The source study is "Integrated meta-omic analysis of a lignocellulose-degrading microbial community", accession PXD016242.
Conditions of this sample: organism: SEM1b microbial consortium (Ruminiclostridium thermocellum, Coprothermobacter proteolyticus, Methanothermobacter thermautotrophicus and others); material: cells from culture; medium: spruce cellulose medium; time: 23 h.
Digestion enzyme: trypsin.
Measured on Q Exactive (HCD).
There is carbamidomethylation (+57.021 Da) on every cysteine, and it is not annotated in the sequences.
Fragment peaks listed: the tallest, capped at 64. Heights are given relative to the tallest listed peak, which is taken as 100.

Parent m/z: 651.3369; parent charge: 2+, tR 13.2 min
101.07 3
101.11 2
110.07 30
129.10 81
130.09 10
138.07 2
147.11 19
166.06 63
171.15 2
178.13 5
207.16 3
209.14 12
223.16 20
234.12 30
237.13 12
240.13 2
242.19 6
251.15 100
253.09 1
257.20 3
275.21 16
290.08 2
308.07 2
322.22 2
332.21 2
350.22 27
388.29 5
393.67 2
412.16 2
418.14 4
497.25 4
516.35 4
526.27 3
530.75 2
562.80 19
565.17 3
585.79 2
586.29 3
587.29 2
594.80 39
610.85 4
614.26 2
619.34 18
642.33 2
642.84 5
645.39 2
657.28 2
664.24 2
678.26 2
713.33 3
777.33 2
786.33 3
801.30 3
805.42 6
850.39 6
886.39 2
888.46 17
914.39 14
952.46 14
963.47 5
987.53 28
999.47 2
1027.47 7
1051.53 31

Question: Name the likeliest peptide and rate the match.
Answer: IHVM(ox)CEQLKK (90%)

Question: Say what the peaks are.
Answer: 101.07 -> Q immonium | 101.11 -> K immonium | 110.07 -> H immonium | 129.10 -> y1-H2O+ | 130.09 -> y1-NH3+ | 147.11 -> y1+ | 209.14 -> internal HV-CO | 223.16 -> a2+ | 237.13 -> internal HV | 242.19 -> internal LK | 251.15 -> b2+ | 257.20 -> y2-H2O+ | 275.21 -> y2+ | 290.08 -> internal CE | 308.07 -> internal M(ox)C | 322.22 -> a3+ | 332.21 -> b3-H2O+ | 350.22 -> b3+ | 388.29 -> y3+ | 393.67 -> b6++ | 418.14 -> internal CEQ | 497.25 -> b4+ | 516.35 -> y4+ | 526.27 -> y8++ | 562.80 -> y9-CH4SO++ | 565.17 -> internal M(ox)CEQ | 585.79 -> y9-H2O++ | 586.29 -> y9-H2O++ M+1 | 594.80 -> y9++ | 619.34 -> precursor-CH4SO++ | 642.33 -> precursor-H2O++ | 645.39 -> y5+ | 657.28 -> b5+ | 786.33 -> b6+ | 805.42 -> y6+ | 850.39 -> b7-CH4SO+ | 886.39 -> a7+ | 888.46 -> y7-CH4SO+ | 914.39 -> b7+ | 952.46 -> y7+ | 963.47 -> b8-CH4SO+ | 987.53 -> y8-CH4SO+ | 999.47 -> a8+ | 1027.47 -> b8+ | 1051.53 -> y8+

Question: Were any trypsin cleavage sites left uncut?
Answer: Yes: after K9 (1 in all).

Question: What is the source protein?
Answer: 3-phosphoshikimate 1-carboxyvinyltransferase (aroA, A3DK03, Acetivibrio thermocellus), residues 337 to 346.